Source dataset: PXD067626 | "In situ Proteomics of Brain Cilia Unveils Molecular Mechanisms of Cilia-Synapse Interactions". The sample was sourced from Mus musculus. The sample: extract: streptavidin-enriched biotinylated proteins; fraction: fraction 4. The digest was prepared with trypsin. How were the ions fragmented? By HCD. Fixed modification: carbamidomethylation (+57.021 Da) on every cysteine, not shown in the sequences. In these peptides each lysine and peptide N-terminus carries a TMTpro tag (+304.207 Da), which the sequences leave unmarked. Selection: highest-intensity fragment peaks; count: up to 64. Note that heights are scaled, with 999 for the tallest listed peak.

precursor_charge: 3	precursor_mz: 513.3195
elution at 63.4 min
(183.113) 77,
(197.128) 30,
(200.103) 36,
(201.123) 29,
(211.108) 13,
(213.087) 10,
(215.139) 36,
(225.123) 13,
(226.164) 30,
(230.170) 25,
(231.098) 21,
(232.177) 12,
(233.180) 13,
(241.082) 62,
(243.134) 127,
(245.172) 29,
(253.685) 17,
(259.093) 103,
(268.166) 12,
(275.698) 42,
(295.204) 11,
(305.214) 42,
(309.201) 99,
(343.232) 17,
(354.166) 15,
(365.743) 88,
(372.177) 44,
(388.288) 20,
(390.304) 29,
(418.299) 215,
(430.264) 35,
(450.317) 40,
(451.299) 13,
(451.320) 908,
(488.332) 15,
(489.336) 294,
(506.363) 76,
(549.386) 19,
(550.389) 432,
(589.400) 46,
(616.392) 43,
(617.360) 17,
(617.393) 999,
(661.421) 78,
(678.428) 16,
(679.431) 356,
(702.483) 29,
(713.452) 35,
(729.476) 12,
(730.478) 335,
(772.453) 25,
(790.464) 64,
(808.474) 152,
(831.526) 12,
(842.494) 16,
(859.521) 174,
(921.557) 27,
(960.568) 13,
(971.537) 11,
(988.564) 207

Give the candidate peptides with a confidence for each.
- IAQLEEVK - high

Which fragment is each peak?
200.103  internal-AQ
215.139  internal-LE-CO
225.123  internal-LE-H2O
226.164  y1^2+
231.098  internal-EE-CO
241.082  internal-EE-H2O
243.134  internal-LE
259.093  internal-EE
275.698  y2^2+
305.214  tag ion
354.166  internal-LEE-H2O
372.177  internal-LEE
390.304  a1
418.299  b1
451.320  y1
489.336  b2
550.389  y2
589.400  a3
617.393  b3
661.421  y3-H2O
679.431  y3
702.483  a4
713.452  b4-NH3
730.478  b4
790.464  y4-H2O
808.474  y4
831.526  a5
842.494  b5-NH3
859.521  b5
921.557  y5
960.568  a6
971.537  b6-NH3
988.564  b6

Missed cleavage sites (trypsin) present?
None present.

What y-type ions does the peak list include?
y1, y2, y3, y4 and y5.

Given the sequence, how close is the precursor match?
Computed m/z 513.3197, giving -0.4 ppm error.

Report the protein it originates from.
ATP synthase peripheral stalk subunit b, mitochondrial (Atp5pb, Q9CQQ7), residues 132 to 139.